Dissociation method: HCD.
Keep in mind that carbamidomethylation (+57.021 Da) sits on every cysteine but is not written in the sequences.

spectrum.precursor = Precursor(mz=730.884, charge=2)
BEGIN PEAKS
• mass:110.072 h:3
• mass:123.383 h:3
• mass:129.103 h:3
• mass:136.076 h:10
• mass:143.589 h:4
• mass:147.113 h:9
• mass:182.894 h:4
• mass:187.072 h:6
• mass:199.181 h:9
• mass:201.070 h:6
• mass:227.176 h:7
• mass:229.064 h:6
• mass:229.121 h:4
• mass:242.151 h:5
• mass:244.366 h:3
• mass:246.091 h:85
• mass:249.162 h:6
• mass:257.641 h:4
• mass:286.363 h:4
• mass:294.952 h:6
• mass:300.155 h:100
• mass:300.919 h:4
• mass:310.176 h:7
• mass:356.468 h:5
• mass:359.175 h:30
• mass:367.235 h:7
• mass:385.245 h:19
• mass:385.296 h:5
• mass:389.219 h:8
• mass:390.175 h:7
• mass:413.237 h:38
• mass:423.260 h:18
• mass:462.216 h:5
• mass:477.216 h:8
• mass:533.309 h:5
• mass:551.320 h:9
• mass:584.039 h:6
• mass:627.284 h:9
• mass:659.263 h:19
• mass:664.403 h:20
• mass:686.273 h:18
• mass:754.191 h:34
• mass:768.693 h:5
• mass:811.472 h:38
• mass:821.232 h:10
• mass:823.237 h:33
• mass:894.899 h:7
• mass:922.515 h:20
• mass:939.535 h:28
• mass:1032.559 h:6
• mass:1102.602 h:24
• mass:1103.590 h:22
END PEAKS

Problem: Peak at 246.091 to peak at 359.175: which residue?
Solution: Gap of 113.084 observed, consistent with residue mass 113.084 for leucine or isoleucine (L/I).

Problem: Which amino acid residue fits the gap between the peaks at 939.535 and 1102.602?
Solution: The gap amounts to 163.067; the matching residue is tyrosine (Y) at residue mass 163.063.

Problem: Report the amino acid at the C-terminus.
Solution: It is lysine (K).

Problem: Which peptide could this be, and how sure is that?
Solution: MNLYQFIQLYK
ID confidence: 99%
Runners-up: none

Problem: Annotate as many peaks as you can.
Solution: 147.11 [y(1)+] | 310.18 [y(2)+] | 423.26 [y(3)+] | 551.32 [y(4)+] | 664.40 [y(5)+] | 811.47 [y(6)+] | 939.54 [y(7)+] | 1102.60 [y(8)+] | 246.09 [b(2)+] | 359.18 [b(3)+] | 129.10 [y(1)-H2O+] | 533.31 [y(4)-H2O+] | 229.06 [b(2)-NH3+] | 389.22 [int. QFI] | 136.08 [immonium Y]

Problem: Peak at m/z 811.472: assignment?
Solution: m/z 811.472 is assigned as y(6)+, that is, the last 6 residues (FIQLYK), charge 1+.

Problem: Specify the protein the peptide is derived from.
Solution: RING finger protein 141 (RNF141, Q8WVD5), residues 98 to 108.

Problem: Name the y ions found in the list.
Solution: y1, y2, y3, y4, y5, y6, y7 and y8.